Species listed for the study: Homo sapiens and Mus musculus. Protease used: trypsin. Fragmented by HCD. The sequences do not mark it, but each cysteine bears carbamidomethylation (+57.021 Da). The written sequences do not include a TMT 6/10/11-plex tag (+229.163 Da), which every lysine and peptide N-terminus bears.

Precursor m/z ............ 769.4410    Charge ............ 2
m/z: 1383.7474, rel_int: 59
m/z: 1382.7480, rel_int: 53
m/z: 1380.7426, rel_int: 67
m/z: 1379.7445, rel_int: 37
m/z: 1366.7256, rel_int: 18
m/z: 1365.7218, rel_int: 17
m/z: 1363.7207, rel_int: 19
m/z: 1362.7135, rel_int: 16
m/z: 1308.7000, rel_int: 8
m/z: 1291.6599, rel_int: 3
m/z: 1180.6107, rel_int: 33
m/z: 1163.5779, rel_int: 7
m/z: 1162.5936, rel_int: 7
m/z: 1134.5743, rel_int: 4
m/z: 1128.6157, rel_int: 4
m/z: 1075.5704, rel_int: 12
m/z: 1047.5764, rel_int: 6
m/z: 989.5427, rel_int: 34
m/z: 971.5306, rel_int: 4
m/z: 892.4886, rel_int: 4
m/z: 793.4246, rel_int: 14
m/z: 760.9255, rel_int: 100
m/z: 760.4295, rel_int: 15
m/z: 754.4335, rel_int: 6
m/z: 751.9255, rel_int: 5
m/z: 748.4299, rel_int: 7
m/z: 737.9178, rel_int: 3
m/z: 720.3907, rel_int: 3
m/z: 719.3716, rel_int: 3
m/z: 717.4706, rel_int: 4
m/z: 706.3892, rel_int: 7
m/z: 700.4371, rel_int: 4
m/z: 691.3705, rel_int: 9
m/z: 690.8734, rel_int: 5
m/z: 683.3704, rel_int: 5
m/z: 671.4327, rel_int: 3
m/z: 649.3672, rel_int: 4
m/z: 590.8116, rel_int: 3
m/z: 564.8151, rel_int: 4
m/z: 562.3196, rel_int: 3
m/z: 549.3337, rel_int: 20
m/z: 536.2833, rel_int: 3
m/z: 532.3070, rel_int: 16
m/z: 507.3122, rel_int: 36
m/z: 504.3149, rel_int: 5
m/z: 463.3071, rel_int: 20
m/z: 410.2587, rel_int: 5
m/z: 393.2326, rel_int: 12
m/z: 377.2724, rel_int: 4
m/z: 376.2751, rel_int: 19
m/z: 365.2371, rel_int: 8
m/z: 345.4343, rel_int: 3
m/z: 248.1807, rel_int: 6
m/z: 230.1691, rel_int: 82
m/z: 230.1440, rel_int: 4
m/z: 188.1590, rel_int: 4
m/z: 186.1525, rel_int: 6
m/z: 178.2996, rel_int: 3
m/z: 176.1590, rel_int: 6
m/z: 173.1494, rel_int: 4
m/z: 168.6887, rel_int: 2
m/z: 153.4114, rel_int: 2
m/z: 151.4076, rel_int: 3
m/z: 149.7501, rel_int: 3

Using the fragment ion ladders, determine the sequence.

For the precursor at m/z 769.4410 in charge state 2+, the neutral mass is 1536.867 Da.

y series, C-terminal end first, starting from the mass of water plus a proton (19.018):
y1 376.2751: +357.2573 = K(+229.16)
y2 463.3071: +87.0320 = S
y? 649.3672: +186.0601 = possibly W, or A + D, or E + G
y? 706.3892: +57.0220 = G
y? 793.4246: +87.0354 = S
y? 892.4886: +99.0640 = V
y? 989.5427: +97.0541 = P
Remainder from the last y ion to MH+: 548.33 = possibly R + Y, after taking off the terminal +229.16

b series, N-terminal residue first, counted from a proton (1.007):
b1 393.2326: +392.2253 = Y with the terminal +229.16
b2 549.3337: +156.1011 = R
b? 1075.5704: +526.2367 = an open gap
b? 1162.5936: +87.0232 = S
Gap between the last b ion and the whole peptide (MH+, less water): 357.27 = K(+229.16)

Together the steps give YRPVSG<186.0601>SK, with each open stretch written as its mass.

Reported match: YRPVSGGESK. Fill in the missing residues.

GE accounts for the 186.0601 gap (calc. 186.064).
Calculated mass 1536.867 Da; observed 1536.867 Da.

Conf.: secure, 99%
Fragment annotation: {"whole tag": 230.1691, "a1": 365.2371, "y1": 376.2751, "b1": 393.2326, "y2": 463.3071, "b2-NH3": 532.3070, "b2": 549.3337, "y9-NH3(2+)": 564.8151, "y4": 649.3672, "y5": 706.3892, "precursor-H2O(2+)": 760.4295, "precursor-NH3(2+)": 760.9255, "y6": 793.4246, "y7": 892.4886, "y8-H2O": 971.5306, "y8": 989.5427, "a8": 1047.5764, "b8": 1075.5704, "y9-NH3": 1128.6157, "b9": 1162.5936}